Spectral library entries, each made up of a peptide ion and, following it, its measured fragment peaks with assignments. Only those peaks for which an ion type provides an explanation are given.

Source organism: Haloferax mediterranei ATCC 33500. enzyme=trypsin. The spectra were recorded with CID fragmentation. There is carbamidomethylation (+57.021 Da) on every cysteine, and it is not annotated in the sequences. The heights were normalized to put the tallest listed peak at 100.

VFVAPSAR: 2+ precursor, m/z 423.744
70.0646   8% = imm(P)
72.0806   76% = imm(V)
171.1135   6% = internal-VA
219.1455   86% = a2
247.1437   80% = b2
333.1896   18% = y3
346.2083   7% = b3
430.2348   27% = y4
501.2765   26% = y5
600.3452   100% = y6
601.3369   37% = b6
730.3804   9% = y7-17
747.4172   18% = y7
Probability correct: 99%

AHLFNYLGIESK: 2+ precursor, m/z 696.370
86.0954   19% = imm(L/I)
102.0551   15% = imm(E)
110.0719   26% = imm(H)
129.1027   14% = y1-18
181.1068   15% = a2
209.1041   100% = b2
234.1427   22% = y2
322.1858   32% = b3
345.1733   12% = y3-18
363.1825   9% = y3
469.2566   7% = b4
646.3744   7% = y6
660.8463   8% = y11^2
916.4638   7% = b8
1070.5562   18% = y9
1183.6298   10% = y10
Probability correct: 99%